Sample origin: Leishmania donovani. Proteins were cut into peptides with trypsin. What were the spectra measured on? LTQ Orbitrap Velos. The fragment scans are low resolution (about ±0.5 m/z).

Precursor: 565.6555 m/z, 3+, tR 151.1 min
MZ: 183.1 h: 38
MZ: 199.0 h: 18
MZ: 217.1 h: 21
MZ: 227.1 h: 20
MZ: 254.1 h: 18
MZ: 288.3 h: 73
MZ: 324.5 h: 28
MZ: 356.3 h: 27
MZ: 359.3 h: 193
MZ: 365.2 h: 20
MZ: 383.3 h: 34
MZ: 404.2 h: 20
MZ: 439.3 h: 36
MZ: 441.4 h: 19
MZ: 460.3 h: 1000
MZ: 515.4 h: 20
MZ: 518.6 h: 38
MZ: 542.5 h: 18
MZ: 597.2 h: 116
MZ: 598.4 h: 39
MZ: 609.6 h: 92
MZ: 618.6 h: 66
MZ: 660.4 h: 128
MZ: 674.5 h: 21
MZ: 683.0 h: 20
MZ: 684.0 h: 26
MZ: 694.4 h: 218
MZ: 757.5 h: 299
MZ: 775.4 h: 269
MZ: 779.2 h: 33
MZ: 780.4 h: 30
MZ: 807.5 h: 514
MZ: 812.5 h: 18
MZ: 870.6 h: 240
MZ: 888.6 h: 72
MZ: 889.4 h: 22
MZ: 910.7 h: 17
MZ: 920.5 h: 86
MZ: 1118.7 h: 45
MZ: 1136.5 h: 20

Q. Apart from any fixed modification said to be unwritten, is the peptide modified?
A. No, none to report.

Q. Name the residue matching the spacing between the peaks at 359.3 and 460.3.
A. A residue mass of 101.0, that of threonine (T), matches the observed gap of 101.0.

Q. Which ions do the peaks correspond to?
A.
288.3 y2 +LR
359.3 y3 +A
460.3 y4 +T
660.4 y6 +TV
775.4 y7 +D
888.6 y8 +L
254.1 b2 +RP
383.3 b3 +E
597.2 b5 +VD
694.4 b6 +P
807.5 b7 +I
920.5 b8 +L
518.6 b9²⁺ +D
618.6 b11²⁺ +TV
757.5 y7-H2O
870.6 y8-H2O
365.2 b3-H2O
1118.7 b10-H2O
609.6 b11-H2O²⁺
889.4 y8 isotope

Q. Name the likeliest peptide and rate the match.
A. RPEVDPILDTVTALR
Chance of being right: 99%
Also possible: none

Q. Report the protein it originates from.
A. Amidinotransferase family protein (CGC21_0030, A0A504XKJ5), residues 495 to 509; number of other genes with the same peptide: 2.